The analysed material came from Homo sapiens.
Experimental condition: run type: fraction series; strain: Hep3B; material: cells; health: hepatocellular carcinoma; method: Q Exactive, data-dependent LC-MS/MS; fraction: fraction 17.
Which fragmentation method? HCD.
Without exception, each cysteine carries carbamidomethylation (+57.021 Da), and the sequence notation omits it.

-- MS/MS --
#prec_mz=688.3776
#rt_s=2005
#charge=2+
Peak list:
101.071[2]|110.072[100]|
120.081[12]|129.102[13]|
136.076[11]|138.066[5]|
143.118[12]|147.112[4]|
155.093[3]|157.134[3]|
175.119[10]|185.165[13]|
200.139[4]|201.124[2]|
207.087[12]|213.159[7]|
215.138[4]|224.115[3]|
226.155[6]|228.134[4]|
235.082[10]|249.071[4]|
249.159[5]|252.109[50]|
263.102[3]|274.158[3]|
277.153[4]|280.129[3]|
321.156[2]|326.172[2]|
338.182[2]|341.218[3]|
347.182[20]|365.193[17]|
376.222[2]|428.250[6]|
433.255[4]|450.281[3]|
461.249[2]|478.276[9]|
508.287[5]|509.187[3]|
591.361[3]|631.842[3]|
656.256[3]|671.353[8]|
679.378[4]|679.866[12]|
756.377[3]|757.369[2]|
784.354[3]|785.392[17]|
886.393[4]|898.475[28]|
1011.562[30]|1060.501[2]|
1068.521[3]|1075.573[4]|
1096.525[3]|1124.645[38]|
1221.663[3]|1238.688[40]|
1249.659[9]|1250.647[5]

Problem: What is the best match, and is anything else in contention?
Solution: HNLLLNYGLYR
Confidence in the match: 0.99

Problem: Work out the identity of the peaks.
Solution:
* 110.072 = immonium H
* 136.076 = immonium Y
* 175.119 = y1
* 200.139 = int NL-CO
* 224.115 = a2
* 228.134 = int NL
* 235.082 = b2-NH3
* 249.159 = int LY-CO
* 252.109 = b2
* 277.153 = int LY
* 321.156 = y2-NH3
* 338.182 = y2
* 341.218 = int NLL
* 347.182 = b3-H2O
* 365.193 = b3
* 433.255 = y3-H2O
* 450.281 = a4
* 461.249 = b4-NH3
* 478.276 = b4
* 508.287 = y4
* 591.361 = b5
* 671.353 = y5
* 679.378 = precursor-H2O²⁺
* 679.866 = precursor-NH3²⁺
* 785.392 = y6
* 898.475 = y7
* 1011.562 = y8
* 1124.645 = y9
* 1221.663 = y10-NH3
* 1238.688 = y10

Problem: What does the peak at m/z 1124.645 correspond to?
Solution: At m/z 1124.645: y9, corresponding to the last 9 residues (LLLNYGLYR), charge 1+.

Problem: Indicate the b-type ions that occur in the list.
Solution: b2, b3, b4 and b5.

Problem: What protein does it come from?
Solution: Histone deacetylase 1 (HDAC1, Q13547), residues 39 to 49; it is shared, with other genes numbering 1.